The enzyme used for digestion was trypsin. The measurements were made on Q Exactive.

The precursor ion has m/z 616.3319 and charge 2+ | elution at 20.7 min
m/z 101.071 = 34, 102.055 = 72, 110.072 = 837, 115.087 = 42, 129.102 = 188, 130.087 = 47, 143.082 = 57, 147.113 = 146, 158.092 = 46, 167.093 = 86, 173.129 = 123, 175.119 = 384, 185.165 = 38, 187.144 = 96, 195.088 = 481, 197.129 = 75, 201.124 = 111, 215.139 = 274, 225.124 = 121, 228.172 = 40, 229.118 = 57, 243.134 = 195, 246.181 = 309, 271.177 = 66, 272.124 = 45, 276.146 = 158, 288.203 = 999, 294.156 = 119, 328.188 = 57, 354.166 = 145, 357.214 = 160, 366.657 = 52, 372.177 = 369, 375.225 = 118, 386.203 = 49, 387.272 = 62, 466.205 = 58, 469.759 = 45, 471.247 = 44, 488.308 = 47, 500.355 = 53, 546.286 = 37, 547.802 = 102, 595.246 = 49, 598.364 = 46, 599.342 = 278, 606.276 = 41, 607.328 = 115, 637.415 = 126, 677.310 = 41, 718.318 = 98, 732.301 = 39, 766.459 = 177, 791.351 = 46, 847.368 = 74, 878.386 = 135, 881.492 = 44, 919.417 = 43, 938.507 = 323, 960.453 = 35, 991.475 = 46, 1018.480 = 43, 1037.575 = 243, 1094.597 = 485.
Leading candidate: HGVGDEHIVLR
Posterior probability: 99%
Monoisotopic mass: 1230.6469 Da; Precursor mass error: +1.9 ppm; Matched intensity: 57%; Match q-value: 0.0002; Observed mass: 1230.649 Da; Order taken from the database: none
What each peak is: y1 at 175.119, y2 at 288.203, y3 at 387.272, y4 at 500.355, y5 at 637.415, y6 at 766.459, y7 at 881.492, y8 at 938.507, y8²⁺ at 469.759, y9 at 1037.575, y10 at 1094.597, y10²⁺ at 547.802, b2 at 195.088, b3 at 294.156, b5 at 466.205, b6 at 595.246, b7 at 732.301, b7²⁺ at 366.657, y1-NH3 at 158.092, y2-NH3 at 271.177, b3-H2O at 276.146, a2 at 167.093, precursor-H2O²⁺ at 607.328, int. VGD at 272.124, Imm-E at 102.055, Imm-H at 110.072
Probable co-eluting peptide: ELISNASDAADK (2+, m/z 617.30): y1 at 147.113, b2 at 243.134, y6 at 606.276, y7 at 677.310, y8 at 791.351, y9 at 878.386, y10 at 991.475